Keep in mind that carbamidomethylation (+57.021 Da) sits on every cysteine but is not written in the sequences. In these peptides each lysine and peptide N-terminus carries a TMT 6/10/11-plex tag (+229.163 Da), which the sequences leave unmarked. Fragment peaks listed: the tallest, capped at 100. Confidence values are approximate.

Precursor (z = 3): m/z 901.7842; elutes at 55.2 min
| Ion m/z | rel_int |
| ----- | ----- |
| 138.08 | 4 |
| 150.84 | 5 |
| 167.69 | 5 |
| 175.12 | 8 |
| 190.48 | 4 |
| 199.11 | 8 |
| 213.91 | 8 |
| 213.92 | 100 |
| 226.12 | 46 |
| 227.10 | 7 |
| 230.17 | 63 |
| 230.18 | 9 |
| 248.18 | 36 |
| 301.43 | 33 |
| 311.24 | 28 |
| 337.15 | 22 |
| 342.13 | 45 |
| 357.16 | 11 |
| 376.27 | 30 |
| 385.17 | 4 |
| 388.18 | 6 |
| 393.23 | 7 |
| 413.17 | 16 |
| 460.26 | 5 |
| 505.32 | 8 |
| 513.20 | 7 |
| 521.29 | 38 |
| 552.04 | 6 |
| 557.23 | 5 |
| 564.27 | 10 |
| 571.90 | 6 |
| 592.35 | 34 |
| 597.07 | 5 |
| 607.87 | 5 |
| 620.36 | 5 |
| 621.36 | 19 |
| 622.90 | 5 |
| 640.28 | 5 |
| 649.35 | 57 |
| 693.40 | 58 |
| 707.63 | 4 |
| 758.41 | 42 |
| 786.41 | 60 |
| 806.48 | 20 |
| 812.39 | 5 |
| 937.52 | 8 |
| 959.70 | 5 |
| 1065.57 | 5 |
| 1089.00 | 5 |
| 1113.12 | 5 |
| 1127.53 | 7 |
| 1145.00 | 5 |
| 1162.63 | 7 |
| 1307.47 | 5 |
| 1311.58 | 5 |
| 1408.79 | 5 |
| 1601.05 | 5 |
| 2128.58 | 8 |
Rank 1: YQQHPEDAVDEPQMLTSEK
Certainty: almost certain, 99%
Mods: only the fixed ones
Molecular formula: C111[13C]8H185N27[15N]2O40S
Theoretical neutral mass: 2702.3263 Da
Precursor error: +1.6 ppm
Bonds covered: 13 of 18
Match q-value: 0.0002
From protein: DNA (cytosine-5)-methyltransferase 1 (Dnmt1, P13864)
Residues: 373-391
Protein's organism: Mus musculus
Measured neutral mass: 2702.331 Da
Assigned peaks:
y1 +K	376.27
y2 +E	505.32
y3 +S	592.35
y4 +T	693.40
y5 +L	806.48
y6 +M	937.52
y7 +Q	1065.57
y8 +P	1162.63
b1 +Y	393.23
b2 +Q	521.29
b3 +Q	649.35
b4 +H	786.41
b7 +PED	1127.53
b7²⁺	564.27
y6-H2O²⁺	460.26
a3	621.36
a4	758.41
internal PED	342.13
internal PQM	357.16
internal PEDA	413.17
intact tag	230.17

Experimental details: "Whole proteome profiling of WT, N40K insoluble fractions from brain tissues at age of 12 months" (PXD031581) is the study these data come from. The sample was prepared from Mus musculus. The sample was digested using trypsin. Measured on Q Exactive HF (HCD).